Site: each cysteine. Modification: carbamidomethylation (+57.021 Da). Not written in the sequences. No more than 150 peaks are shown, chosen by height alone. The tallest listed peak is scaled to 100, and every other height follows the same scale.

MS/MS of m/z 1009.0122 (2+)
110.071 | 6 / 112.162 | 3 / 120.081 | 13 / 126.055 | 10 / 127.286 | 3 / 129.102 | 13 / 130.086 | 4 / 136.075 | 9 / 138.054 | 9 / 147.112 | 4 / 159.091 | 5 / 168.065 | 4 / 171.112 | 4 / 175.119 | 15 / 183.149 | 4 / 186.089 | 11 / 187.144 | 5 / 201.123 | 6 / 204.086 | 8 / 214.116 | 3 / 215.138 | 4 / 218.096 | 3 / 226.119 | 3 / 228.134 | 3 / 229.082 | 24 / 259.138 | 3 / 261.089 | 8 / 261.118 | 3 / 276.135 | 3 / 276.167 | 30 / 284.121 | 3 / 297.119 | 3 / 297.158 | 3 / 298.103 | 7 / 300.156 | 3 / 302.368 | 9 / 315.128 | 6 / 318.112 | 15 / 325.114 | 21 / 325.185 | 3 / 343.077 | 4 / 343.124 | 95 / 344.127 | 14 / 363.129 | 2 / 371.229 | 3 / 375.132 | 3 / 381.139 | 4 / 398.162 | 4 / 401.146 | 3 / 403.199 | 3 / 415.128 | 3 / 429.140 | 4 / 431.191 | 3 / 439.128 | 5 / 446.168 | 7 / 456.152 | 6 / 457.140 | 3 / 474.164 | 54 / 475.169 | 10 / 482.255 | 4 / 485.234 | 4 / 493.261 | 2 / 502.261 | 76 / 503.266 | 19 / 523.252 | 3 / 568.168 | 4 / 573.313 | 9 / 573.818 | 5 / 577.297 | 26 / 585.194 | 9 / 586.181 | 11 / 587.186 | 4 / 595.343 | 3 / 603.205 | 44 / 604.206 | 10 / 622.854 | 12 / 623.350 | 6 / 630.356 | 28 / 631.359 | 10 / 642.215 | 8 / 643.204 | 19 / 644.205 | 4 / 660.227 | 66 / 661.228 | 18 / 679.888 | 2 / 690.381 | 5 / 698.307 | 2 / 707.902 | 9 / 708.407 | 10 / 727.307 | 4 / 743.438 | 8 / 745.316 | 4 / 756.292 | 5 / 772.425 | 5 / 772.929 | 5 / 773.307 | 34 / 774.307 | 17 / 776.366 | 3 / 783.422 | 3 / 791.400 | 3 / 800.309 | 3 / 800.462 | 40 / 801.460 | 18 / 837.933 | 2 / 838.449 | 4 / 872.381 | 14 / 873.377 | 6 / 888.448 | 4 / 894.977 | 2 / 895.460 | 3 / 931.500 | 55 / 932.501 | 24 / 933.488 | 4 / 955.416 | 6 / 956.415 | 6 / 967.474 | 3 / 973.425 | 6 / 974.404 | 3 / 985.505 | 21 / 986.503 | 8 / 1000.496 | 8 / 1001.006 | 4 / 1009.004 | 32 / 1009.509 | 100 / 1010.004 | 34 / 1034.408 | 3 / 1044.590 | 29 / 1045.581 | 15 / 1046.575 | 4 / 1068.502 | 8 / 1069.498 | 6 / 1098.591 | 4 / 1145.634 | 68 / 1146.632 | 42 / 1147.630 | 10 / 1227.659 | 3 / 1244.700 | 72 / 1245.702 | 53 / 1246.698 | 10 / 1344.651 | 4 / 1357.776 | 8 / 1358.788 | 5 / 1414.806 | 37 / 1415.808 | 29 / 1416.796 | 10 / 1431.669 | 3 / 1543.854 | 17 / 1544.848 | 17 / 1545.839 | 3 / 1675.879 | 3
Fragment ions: 171.112 -> int. GI, 175.119 -> y1, 186.089 -> int. AN, 187.144 -> int. TI-CO, 201.123 -> int. VT, 215.138 -> int. TI, 229.082 -> b2, 259.138 -> y2-NH3, 261.089 -> int. ME, 276.167 -> y2, 300.156 -> int. EGI, 315.128 -> a3, 318.112 -> int. MEG, 325.114 -> b3-H2O, 343.124 -> b3, 344.127 -> b3+i, 371.229 -> int. GIVT, 375.132 -> int. NME, 403.199 -> int. TIMG, 431.191 -> int. MEGI, 446.168 -> a4, 456.152 -> b4-H2O, 457.140 -> b4-NH3, 474.164 -> b4, 475.169 -> b4+i, 485.234 -> y4-NH3, 502.261 -> y4, 503.266 -> y4+i, 573.313 -> y10^2, 573.818 -> y10^2+i, 585.194 -> b5-H2O, 586.181 -> b5-NH3, 587.186 -> b5-NH3+i, 603.205 -> b5, 604.206 -> b5+i, 622.854 -> y11^2, 623.350 -> y11^2+i, 630.356 -> y5, 631.359 -> y5+i, 642.215 -> b6-H2O, 643.204 -> b6-NH3, 644.205 -> b6-NH3+i, 660.227 -> b6, 661.228 -> b6+i, 707.902 -> y13^2, 708.407 -> y13^2+i, 743.438 -> y6, 745.316 -> a7, 756.292 -> b7-NH3, 772.425 -> y14^2, 772.929 -> y14^2+i, 773.307 -> b7, 774.307 -> b7+i, 800.462 -> y7, 801.460 -> y7+i, 872.381 -> b8, 873.377 -> b8+i, 894.977 -> y16^2, 931.500 -> y8, 932.501 -> y8+i, 955.416 -> b9-H2O, 956.415 -> b9-H2O+i, 973.425 -> b9, 1000.496 -> precursor-NH3^2, 1001.006 -> precursor-NH3^2+i, 1009.004 -> precursor^2, 1044.590 -> y9, 1045.581 -> y9+i, 1046.575 -> y9+2i, 1068.502 -> b10-H2O, 1069.498 -> b10-H2O+i, 1145.634 -> y10, 1146.632 -> y10+i, 1147.630 -> y10+2i, 1244.700 -> y11, 1245.702 -> y11+i, 1246.698 -> y11+2i, 1357.776 -> y12, 1358.788 -> y12+i, 1414.806 -> y13, 1415.808 -> y13+i, 1416.796 -> y13+2i, 1543.854 -> y14, 1544.848 -> y14+i, 1545.839 -> y14+2i
Likeliest peptide: (+27.99)-EANMEGIVTIMGLKPETR [90%]
PTMs: formylation on the N-terminus
Chemical formula: C85H145N23O29S2
Monoisotopic mass: 2016.0020 Da
Intensity explained: 77%
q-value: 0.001
Order not shown by the fragments: E1-A2, P15-E16

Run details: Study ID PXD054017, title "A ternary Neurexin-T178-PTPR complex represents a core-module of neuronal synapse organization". Organisms in this study: Mus musculus and Rattus norvegicus. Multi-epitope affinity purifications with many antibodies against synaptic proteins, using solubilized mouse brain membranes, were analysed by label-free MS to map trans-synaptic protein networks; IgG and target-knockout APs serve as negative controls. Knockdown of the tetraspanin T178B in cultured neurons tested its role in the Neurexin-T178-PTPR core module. The protease here was trypsin. Fragmentation method: HCD.